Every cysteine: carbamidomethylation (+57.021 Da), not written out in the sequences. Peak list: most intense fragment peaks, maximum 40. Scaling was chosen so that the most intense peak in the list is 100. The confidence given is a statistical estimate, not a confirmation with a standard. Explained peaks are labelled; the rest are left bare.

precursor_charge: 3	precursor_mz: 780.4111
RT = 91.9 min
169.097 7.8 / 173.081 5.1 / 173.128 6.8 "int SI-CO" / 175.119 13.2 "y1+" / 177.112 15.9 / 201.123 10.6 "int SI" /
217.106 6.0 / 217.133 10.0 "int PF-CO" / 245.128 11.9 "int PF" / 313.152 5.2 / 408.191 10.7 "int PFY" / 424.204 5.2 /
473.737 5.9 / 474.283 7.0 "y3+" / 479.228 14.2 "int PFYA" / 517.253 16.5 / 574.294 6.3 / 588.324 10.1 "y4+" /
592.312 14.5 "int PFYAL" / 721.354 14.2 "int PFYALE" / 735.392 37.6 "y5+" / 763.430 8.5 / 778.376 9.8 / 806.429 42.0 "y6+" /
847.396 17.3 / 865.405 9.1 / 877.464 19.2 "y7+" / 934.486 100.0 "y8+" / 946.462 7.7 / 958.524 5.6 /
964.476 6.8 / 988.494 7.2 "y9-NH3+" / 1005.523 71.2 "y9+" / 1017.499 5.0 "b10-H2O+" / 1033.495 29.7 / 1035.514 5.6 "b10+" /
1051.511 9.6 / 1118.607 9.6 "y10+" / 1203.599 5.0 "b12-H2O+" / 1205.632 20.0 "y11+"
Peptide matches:
* AVPFYALEGSVSIAGAAFNWLR (prob. 98%)
Precursor error: +0.2 ppm
Intensity explained: 71%
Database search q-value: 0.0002
Protein match: glycerol kinase (Gk1, Q9W0U0)
Protein's organism: Drosophila melanogaster

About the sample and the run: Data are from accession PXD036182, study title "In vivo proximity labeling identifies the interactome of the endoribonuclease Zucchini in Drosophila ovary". Sample: Drosophila melanogaster. Conditions of this sample: material: ovary; extract: streptavidin-enriched biotinylated peptides. Digestion of the proteins employed trypsin. The instrument in this experiment was Orbitrap Eclipse; ions were fragmented by HCD.